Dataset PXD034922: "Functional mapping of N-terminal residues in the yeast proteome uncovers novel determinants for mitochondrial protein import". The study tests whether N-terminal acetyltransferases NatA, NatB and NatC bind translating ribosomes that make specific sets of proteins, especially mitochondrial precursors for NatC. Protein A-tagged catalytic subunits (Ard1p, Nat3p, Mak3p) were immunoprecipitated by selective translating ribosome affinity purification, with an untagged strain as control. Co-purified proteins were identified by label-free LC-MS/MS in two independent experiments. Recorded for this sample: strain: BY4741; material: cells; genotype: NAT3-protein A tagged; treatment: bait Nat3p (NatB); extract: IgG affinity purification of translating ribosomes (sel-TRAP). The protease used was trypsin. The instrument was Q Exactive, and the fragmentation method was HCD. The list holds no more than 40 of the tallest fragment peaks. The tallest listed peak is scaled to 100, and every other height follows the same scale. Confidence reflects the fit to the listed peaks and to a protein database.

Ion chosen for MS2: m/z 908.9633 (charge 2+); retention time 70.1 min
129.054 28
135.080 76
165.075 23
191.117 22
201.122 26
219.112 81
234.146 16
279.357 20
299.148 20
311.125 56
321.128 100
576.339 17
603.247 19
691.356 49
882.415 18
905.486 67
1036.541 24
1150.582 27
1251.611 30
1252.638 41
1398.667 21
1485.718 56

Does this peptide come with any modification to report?
The answer is no.

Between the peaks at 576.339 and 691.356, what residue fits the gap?
Gap of 115.017 observed, consistent with residue mass 115.027 for aspartate (D).

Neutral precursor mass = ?
By the relation M = (m/z − 1.00728) × 2, M is 1815.912 Da.

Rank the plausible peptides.
FAISFTNMTLDQTLSK
Estimated probability: 99%

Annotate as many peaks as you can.
219.112 [b(2)]; 905.486 [y(8)]; 1485.718 [y(13)]; 691.356 [y(6)]; 1251.611 [y(11)]; 1150.582 [y(10)]; 201.122 [int IS]; 1036.541 [y(9)]; 191.117 [a(2)]; 1398.667 [y(12)]; 576.339 [y(5)]; 234.146 [y(2)]

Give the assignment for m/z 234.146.
The peak at m/z 234.146 is y(2): the last 2 residues (SK), charge 1+.

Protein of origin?
Vacuolar protein sorting-associated protein 16 (VPS16, Q03308), residues 647 to 662.

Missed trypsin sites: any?
The peptide contains none.

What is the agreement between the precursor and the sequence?
The calculated m/z equals 908.9611; accordingly, the error equals +2.4 ppm.